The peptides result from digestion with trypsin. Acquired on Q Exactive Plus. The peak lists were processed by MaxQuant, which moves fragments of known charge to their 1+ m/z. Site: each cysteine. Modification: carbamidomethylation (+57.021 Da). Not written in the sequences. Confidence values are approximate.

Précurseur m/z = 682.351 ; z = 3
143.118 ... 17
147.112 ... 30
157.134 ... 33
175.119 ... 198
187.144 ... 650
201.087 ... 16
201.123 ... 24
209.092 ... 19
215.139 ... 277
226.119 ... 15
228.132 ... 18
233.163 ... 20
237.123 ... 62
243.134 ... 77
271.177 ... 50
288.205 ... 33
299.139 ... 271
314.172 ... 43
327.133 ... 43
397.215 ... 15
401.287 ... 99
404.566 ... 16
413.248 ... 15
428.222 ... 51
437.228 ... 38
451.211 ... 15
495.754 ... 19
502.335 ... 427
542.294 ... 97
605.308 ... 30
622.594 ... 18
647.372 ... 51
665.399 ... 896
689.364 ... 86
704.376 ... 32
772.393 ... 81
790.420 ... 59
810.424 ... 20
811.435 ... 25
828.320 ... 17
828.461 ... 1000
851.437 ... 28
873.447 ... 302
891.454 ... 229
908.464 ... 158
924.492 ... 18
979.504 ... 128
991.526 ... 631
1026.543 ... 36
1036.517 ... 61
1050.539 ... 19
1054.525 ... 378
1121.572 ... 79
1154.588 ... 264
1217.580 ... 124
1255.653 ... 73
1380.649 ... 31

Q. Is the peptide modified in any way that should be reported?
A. No.

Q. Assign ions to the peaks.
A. y1 175.119, y2 288.205, y3 401.287, y4 502.335, y5 665.399, y6 828.461, y7 991.526, y8 1154.588, b5 413.248, b6 542.294, b7 689.364, b9 891.454, b10 1054.525, b11 1217.580, b12 1380.649, y2-NH3 271.177, y6-NH3 811.435, b8-H2O 772.393, b9-H2O 873.447, b9-H2O(2+) 437.228, b10-H2O 1036.517, internal TI-CO 187.144, internal AE 201.087, internal TI 215.139, internal YY-CO 299.139, internal YY 327.133

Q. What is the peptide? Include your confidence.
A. KGVGAEFTTYYYYTILR (confidence 0.99)

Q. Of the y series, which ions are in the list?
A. y1, y2, y3, y4, y5, y6, y7 and y8.

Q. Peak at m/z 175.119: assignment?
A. The annotation at m/z 175.119 is y1, which stands for the last residue (R), charge 1+.

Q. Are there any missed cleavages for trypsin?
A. 1 found, after K1.

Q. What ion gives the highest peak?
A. The ion at m/z 828.461 is y6, corresponding to the last 6 residues (YYTILR), charge 1+.